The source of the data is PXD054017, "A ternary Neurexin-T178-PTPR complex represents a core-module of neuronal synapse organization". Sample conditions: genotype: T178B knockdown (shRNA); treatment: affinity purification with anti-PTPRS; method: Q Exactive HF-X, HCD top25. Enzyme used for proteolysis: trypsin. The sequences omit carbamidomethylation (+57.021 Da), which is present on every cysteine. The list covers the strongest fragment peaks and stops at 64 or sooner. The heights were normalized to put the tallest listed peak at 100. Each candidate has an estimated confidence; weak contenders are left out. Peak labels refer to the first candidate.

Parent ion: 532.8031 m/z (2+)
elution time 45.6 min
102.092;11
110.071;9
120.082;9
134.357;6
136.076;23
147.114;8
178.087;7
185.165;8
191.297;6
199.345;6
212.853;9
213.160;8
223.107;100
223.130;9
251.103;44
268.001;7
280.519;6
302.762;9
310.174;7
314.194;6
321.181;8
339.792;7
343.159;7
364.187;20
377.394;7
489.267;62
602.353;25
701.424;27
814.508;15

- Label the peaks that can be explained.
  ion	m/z
y(1) +K	147.114
y(3) +SS	321.181
y(5) +PA	489.267
y(6) +L	602.353
y(7) +V	701.424
y(8) +L	814.508
b(2) +SY	251.103
b(3) +L	364.187
a(2)	223.107
internal LV-CO	185.165
internal LV	213.160
Y immonium	136.076

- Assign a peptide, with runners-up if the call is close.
  SYLVLPASSK (confidence 0.99)

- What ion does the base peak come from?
  Ion: a(2). m/z: 223.107. Corresponds to the first 2 residues (SY), charge 1+, minus CO.